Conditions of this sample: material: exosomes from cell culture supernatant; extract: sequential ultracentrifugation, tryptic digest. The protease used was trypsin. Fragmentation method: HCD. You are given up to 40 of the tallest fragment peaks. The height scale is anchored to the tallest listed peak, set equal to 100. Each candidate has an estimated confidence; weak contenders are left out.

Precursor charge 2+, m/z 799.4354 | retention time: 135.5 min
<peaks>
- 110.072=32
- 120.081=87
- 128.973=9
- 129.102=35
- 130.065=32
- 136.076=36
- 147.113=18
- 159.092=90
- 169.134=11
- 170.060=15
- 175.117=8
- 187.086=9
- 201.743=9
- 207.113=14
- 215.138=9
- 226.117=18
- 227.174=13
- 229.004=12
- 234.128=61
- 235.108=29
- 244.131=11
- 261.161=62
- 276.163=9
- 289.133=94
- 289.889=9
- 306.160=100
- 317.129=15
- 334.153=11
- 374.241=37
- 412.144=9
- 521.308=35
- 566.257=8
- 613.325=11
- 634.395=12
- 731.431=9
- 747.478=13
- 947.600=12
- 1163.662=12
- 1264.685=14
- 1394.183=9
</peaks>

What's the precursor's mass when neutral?
Evaluating 2 × (m/z − 1.00728) gives 1596.856 Da.

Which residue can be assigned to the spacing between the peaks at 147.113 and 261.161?
The spacing comes out at 114.048. That corresponds to asparagine (N), residue mass 114.043.

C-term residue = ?
Lysine (K)

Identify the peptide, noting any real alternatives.
WFTDTSIILFLNK
Conf.: near certain, 99%
Also possible: none close

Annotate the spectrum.
147.113  y1
261.161  y2
374.241  y3
521.308  y4
634.395  y5
747.478  y6
947.600  y8
1163.662  y10
334.153  b2
129.102  y1-18
244.131  y2-17
306.160  a2
227.174  II internal
120.081  imm F
159.092  imm W

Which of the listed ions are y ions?
y1, y2, y3, y4, y5, y6, y8 and y10.

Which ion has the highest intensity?
The signal at m/z 306.160 is annotated a2: the first 2 residues (WF), charge 1+, minus CO.

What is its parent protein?
Guanine nucleotide-binding protein G(i) subunit alpha-1 (GNAI1, P63096, Homo sapiens), residues 258 to 270; the same sequence is also encoded elsewhere (other genes: 5).